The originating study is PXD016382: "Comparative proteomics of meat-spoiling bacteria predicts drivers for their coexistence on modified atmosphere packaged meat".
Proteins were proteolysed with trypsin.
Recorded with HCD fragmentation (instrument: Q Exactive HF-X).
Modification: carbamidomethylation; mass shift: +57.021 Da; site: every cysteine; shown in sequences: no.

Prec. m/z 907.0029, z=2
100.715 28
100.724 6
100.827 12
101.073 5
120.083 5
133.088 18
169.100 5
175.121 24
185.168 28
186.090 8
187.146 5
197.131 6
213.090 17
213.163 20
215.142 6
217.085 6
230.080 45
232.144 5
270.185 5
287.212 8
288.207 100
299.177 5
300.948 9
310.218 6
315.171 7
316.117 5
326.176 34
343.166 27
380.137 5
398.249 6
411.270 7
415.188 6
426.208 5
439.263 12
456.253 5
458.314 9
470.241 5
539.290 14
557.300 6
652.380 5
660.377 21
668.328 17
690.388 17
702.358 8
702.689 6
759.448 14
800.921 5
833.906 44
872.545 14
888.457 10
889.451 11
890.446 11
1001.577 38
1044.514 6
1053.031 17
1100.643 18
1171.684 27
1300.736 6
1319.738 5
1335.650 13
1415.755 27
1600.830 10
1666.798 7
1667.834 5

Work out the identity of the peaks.
y1 +R at 175.121; y2 +I at 288.207; y4 +AV at 458.314; y6 +SD at 660.377; y7 +V at 759.448; y9 +EL at 1001.577; y10 +V at 1100.643; y11 +A at 1171.684; y12 +E at 1300.736; y13 +N(deam) at 1415.755; y15 +GQ at 1600.830; y15(2+) at 800.921; b2 +VI at 213.163; b3 +G at 270.185; b4 +Q at 398.249; a2 at 185.168; internal IGQ at 299.177; internal N(deam)EA at 316.117; internal N(deam)EAV at 415.188; imm Q at 101.073

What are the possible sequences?
VIGQN(deam)EAVELVSDAVIR [99%]

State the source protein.
Chaperone protein ClpB (clpB, A0A2X0QM83, Brochothrix thermosphacta), residues 572 to 588.

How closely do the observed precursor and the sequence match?
Theory gives m/z 906.9887; the error is then +15.6 ppm.

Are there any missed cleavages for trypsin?
No site was missed.

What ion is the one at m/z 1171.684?
The peak at m/z 1171.684 belongs to y11, i.e. the last 11 residues (AVELVSDAVIR), charge 1+.